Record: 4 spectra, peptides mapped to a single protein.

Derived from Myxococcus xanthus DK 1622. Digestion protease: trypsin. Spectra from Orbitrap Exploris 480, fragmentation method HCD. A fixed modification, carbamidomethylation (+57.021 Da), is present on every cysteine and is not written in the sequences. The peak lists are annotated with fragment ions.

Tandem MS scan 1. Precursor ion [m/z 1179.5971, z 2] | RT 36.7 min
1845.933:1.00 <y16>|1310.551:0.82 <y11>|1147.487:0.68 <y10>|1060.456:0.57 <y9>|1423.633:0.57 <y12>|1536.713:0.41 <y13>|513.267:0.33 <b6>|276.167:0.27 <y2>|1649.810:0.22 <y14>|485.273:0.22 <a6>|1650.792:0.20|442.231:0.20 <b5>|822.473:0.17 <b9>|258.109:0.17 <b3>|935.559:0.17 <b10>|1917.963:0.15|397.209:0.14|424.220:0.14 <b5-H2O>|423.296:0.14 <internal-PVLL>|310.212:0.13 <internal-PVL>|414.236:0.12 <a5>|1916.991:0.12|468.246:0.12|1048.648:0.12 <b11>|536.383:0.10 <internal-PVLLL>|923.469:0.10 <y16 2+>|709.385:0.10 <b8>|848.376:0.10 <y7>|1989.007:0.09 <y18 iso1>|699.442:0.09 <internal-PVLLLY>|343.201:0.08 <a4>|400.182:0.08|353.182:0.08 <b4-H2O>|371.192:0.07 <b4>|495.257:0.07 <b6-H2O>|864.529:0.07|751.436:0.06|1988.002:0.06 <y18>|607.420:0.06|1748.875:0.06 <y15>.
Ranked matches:
  AEGLAAPVLLLYSPDEEQADTR (near certain)

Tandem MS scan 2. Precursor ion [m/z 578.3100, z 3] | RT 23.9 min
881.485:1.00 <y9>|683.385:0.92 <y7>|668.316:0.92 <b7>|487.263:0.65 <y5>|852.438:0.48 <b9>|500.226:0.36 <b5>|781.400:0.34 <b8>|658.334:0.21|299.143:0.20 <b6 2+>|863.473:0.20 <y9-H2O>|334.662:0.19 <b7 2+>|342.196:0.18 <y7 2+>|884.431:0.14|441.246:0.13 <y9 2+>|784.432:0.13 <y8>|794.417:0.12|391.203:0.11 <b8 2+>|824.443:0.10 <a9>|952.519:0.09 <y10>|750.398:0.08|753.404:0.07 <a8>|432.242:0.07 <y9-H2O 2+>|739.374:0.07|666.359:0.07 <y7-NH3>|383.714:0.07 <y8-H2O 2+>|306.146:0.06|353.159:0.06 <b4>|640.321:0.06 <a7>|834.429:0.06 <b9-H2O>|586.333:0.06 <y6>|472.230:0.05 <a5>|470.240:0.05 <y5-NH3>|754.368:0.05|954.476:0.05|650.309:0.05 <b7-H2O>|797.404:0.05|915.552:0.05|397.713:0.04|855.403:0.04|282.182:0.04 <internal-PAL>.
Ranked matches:
  HSGAFPALAPTPVPGASR (near certain)

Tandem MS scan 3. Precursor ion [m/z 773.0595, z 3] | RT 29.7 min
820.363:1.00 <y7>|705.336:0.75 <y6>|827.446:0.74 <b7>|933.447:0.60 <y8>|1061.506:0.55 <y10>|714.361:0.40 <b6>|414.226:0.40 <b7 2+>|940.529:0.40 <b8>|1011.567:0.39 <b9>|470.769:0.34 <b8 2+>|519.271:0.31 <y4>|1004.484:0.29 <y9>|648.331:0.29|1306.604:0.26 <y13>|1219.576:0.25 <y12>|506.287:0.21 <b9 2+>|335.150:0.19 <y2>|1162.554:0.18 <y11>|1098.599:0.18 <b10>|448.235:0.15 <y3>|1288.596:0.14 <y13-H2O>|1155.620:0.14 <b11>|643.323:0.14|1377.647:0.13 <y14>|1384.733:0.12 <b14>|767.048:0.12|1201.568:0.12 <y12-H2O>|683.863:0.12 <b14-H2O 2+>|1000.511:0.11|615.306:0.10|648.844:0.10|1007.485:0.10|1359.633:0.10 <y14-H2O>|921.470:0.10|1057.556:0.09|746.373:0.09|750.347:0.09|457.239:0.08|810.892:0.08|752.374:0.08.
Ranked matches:
  ERMPTVLLASGTGALDGEALCR (very likely)

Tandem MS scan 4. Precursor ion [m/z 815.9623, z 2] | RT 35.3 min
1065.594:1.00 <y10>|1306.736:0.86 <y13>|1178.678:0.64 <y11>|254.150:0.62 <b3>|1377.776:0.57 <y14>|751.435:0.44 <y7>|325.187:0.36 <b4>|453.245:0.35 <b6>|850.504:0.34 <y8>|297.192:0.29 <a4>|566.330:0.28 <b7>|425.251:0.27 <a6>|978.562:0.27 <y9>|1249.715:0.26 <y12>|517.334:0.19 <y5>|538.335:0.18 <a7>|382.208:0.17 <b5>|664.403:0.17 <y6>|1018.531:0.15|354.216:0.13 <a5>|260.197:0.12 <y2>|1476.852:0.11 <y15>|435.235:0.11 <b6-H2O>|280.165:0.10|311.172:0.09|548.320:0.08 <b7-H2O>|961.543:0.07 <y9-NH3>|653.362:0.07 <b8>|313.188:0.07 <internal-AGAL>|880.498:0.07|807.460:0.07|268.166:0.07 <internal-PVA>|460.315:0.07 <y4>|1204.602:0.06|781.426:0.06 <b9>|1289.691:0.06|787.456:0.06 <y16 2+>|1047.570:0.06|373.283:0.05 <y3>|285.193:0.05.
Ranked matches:
  GPVAGALSQVSFGSLLK (near certain)

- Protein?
  Response regulator/GGDEF domain protein (MXAN_5340, Q1D1I3).

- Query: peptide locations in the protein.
  ERMPTVLLASGTGALDGEALCR (43-64), AEGLAAPVLLLYSPDEEQADTR (68-89), HSGAFPALAPTPVPGASR (351-368), GPVAGALSQVSFGSLLK (503-519).

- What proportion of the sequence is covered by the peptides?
  In residues: 79 of 546, or 14%.